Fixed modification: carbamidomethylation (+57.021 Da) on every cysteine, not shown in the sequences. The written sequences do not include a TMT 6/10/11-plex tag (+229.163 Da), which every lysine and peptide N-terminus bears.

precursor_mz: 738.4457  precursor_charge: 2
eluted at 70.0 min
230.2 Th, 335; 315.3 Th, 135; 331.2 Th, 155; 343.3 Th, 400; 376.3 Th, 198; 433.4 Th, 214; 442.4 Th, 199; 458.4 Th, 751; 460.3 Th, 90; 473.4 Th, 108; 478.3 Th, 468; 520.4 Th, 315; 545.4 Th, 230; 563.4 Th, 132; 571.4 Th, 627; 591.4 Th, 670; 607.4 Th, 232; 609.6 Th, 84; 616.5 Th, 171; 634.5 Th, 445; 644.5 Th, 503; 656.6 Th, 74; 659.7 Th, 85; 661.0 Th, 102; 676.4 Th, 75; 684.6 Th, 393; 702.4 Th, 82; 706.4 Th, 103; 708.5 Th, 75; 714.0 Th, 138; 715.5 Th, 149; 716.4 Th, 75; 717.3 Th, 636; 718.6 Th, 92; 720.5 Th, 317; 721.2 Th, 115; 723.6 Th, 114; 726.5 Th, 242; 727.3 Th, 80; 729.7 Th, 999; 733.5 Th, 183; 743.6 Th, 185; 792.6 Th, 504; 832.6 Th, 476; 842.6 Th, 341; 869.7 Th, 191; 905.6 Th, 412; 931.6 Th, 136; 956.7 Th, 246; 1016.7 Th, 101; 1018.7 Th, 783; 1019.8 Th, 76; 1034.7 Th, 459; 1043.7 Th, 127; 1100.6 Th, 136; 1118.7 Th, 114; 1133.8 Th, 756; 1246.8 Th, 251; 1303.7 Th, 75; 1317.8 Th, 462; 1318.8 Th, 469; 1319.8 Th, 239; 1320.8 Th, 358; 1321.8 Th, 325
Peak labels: 376.3: y1, 433.4: y2, 520.4: y3, 634.5: y4, 733.5: y5, 832.6: y6, 931.6: y7, 1018.7: y8, 1133.8: y9, 343.3: b1, 458.4: b2, 545.4: b3, 644.5: b4, 743.6: b5, 842.6: b6, 956.7: b7, 1043.7: b8, 1100.6: b9, 315.3: a1, 616.5: a4 or y4-18, 715.5: y5-18 or a5, 729.7: prec-18^2, 1019.8: y8 M+1
Top hit: LDSVVVNSGK [99%]
Modifications: only the fixed ones | Formula: C59[13C]8H116N14[15N]2O20 | Calculated mass: 1474.8761 Da | Error: +0.5 ppm | Intensity explained: 45% | Bonds covered: 9 of 9 | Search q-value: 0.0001 | Source protein: Nuclear receptor coactivator 6 (NCOA6, Q14686)

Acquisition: The biological material was derived from Homo sapiens. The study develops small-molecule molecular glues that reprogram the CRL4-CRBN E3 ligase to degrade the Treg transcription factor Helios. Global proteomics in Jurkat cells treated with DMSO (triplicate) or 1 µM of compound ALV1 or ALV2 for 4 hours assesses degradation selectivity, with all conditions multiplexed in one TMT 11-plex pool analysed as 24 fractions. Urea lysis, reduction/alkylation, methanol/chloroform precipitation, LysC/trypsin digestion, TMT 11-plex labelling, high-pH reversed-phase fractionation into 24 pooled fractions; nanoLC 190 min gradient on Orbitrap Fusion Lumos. Sample conditions: run type: fraction series; strain: Jurkat; material: cells; health: T-cell acute lymphoblastic leukemia cell line; time: 4 hours; tmt channels: vehicle (DMSO) x3, ALV1 1 µM, ALV2 1 µM; fraction: 11. The peptides come from proteins digested with trypsin. Instrument: Orbitrap Fusion Lumos (fragmentation by CID). MS2 resolution: low (0.5 m/z tolerance).